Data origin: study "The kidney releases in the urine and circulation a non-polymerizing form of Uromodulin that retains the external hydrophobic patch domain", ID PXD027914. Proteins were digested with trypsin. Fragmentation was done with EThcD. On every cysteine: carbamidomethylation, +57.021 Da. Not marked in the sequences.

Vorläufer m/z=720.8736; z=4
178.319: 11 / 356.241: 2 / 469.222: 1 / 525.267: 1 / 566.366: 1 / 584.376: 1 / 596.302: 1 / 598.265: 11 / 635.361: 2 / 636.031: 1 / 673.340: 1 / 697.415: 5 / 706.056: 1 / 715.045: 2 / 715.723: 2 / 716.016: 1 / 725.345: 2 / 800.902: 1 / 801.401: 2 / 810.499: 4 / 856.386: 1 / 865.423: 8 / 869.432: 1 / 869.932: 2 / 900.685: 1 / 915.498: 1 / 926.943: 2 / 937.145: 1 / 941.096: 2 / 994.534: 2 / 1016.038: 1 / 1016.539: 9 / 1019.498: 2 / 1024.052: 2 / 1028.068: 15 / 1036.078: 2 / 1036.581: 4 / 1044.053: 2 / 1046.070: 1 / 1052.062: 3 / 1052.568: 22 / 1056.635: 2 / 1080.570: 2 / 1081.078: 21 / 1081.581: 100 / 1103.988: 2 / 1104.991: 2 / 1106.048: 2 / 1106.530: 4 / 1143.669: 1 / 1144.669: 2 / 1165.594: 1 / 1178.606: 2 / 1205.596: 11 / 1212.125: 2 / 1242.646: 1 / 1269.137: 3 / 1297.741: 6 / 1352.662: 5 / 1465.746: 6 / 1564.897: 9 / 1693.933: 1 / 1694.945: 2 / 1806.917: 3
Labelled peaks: y18^2+ = 1024.052; z18^2+ = 1016.038; z21^2+ +STH = 1178.606; z22^2+ +Q = 1242.646; c14^2+ = 800.902; c15^2+ +H = 869.432; c16^2+ +D = 926.943; c22^2+ = 1269.137; y8-17 = 915.498; c14^2+ isotope = 801.401; c15^2+ isotope = 869.932
Best candidate: HGWQSTHTAVEVLHHDLPFLVDSVR (confidence 0.90)
Mods: none; Elemental formula: C130H194N38O37; Error: +6.4 ppm; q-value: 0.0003; Observed mass: 2879.465 Da